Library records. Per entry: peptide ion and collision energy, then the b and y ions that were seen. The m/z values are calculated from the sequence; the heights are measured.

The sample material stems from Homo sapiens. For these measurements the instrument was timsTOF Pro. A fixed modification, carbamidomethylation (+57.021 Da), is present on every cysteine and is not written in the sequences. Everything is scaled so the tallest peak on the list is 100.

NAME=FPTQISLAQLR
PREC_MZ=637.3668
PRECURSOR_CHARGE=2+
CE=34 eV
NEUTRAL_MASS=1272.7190
m/z  intensità (%)  assegnazione
245.128  13  b2
288.203  12  y2
346.176  12  b3
416.262  22  y3
474.235  34  b4
487.299  24  y4
587.319  7  b5
600.383  23  y5
674.351  6  b6
687.415  100  y6
800.499  40  y7
858.472  7  b8
928.557  27  y8
986.531  9  b9
1029.605  23  y9
1126.658  6  y10

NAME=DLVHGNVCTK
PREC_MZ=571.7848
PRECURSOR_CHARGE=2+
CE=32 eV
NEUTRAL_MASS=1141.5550
m/z  intensità (%)  assegnazione
328.187  36  b3
408.191  100  y3
465.246  29  b4
522.267  25  b5
636.310  22  b6
678.324  50  y6
815.383  54  y7

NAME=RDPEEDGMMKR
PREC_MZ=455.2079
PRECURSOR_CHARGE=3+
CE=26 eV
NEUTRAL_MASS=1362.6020
m/z  intensità (%)  assegnazione
369.188  42  b3
434.254  99  y3
498.231  100  b4
565.295  67  y4
604.258  98  y10++
622.316  80  y5
627.273  98  b5
737.343  72  y6
742.300  29  b6
799.322  36  b7
930.362  61  b8

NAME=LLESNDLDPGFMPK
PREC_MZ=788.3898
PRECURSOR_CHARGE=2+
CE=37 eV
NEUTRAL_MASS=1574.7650
m/z  intensità (%)  assegnazione
227.175  25  b2
244.166  91  y2
375.206  48  y3
557.293  33  b5
579.296  38  y5
672.320  37  b6
676.349  100  y6
785.404  14  b7
791.376  39  y7
900.431  22  b8
904.460  19  y8
1019.487  47  y9
1201.573  24  b11
1220.562  11  y11
1332.614  20  b12
1349.604  39  y12

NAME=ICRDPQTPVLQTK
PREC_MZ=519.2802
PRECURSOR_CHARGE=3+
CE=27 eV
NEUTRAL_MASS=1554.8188
m/z  intensità (%)  assegnazione
273.129  46  b4++
343.216  70  y6++
376.219  48  y3
385.684  44  b6++
393.740  21  y7++
430.223  77  b3
436.208  74  b7++
489.303  44  y4
545.250  75  b4
588.372  71  y5
642.303  52  b5
685.424  100  y6
705.364  16  b12++
721.875  36  y12++
770.361  51  b6
786.472  57  y7
871.409  26  b7

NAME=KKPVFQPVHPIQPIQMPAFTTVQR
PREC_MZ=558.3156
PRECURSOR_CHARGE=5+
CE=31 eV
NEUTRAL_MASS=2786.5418
m/z  intensità (%)  assegnazione
257.197  67  b2
402.246  5  y3
460.253  33  y8++
503.294  42  y4
531.316  31  b9++
579.843  35  b10++
604.341  52  y5
636.385  49  b11++
700.414  100  b12++
751.410  37  y6
805.482  27  b14++
822.447  41  y7
869.512  65  b15++
919.500  44  y8
1061.625  58  b9

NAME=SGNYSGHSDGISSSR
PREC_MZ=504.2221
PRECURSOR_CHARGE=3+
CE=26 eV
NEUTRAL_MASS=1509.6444
m/z  intensità (%)  assegnazione
349.183  50  y3
436.215  77  y4
473.223  55  y9++
501.734  62  y10++
545.250  100  y11++
606.321  77  y6
626.781  73  y12++
683.803  65  y13++
712.313  68  y14++
721.348  45  y7
808.380  61  y8
945.438  18  y9
962.360  6  b10
1002.460  16  y10

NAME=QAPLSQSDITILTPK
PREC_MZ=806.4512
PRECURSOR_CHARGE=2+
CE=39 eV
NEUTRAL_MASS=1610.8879
m/z  intensità (%)  assegnazione
244.166  87  y2
297.156  51  b3
345.213  100  y3
410.240  12  b4
458.297  90  y4
497.272  70  b5
571.381  67  y5
625.330  34  b6
672.429  24  y6
712.362  39  b7
785.513  46  y7
900.540  39  y8
987.572  86  y9
1041.521  38  b10
1115.631  20  y10
1202.663  29  y11
1412.800  43  y13

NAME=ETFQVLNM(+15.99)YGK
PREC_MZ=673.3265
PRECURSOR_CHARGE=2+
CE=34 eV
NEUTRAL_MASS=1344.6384
m/z  intensità (%)  assegnazione
367.198  65  y3
378.166  66  b3
506.225  90  b4
514.233  84  y4
605.293  26  b5
628.276  55  y5
741.360  46  y6
832.420  23  b7
840.428  100  y7
968.487  65  y8
979.455  63  b8
1115.555  34  y9

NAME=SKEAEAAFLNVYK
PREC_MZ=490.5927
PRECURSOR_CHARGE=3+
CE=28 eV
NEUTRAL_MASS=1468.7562
m/z  intensità (%)  assegnazione
345.177  42  b3
409.245  52  y3
523.287  13  y4
545.257  44  b5
616.294  37  b6
636.372  48  y5
687.331  31  b7
783.440  100  y6
834.399  32  b8
947.483  33  b9

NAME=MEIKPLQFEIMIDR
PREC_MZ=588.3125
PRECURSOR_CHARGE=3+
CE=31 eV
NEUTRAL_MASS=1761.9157
m/z  intensità (%)  assegnazione
261.090  69  b2
290.146  68  y2
300.165  62  b5++
403.230  63  y3
534.270  40  y4
558.792  94  b9++
631.334  100  y10++
647.354  40  y5
695.382  54  y11++
776.397  44  y6
840.465  83  b7
923.466  51  y7
1116.576  62  b9
1261.661  8  y10

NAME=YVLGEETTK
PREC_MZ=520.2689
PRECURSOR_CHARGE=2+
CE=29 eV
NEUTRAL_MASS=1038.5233
m/z  intensità (%)  assegnazione
263.139  97  b2
349.208  53  y3
433.245  63  b4
478.251  69  y4
664.315  50  y6
777.399  100  y7
792.377  25  b7
876.467  36  y8

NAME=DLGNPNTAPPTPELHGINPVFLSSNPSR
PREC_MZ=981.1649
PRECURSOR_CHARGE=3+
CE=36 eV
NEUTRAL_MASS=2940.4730
m/z  intensità (%)  assegnazione
229.118  79  b2
286.140  47  b3
400.183  100  b4
473.247  70  y4
497.235  41  b5
560.279  61  y5
611.278  66  b6
647.311  39  y6
712.326  52  b7
760.395  41  y7
783.363  39  b8
806.392  29  b16++
862.934  30  b17++
880.416  49  b9
907.463  40  y8
932.489  62  y17++
983.013  76  y18++
1078.516  7  b11
1080.066  88  y20++
1103.584  45  y10
1217.627  16  y11
1271.656  61  y24++
1387.733  45  y13

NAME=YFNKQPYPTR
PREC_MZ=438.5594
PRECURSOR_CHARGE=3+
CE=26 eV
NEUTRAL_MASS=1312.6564
m/z  intensità (%)  assegnazione
311.139  30  b2
373.219  67  y3
425.182  83  b3
471.229  18  b7++
502.270  44  y8++
536.283  45  y4
553.277  39  b4
570.280  48  b9++
575.804  22  y9++
633.336  100  y5
681.336  40  b5
761.394  27  y6
889.489  10  y7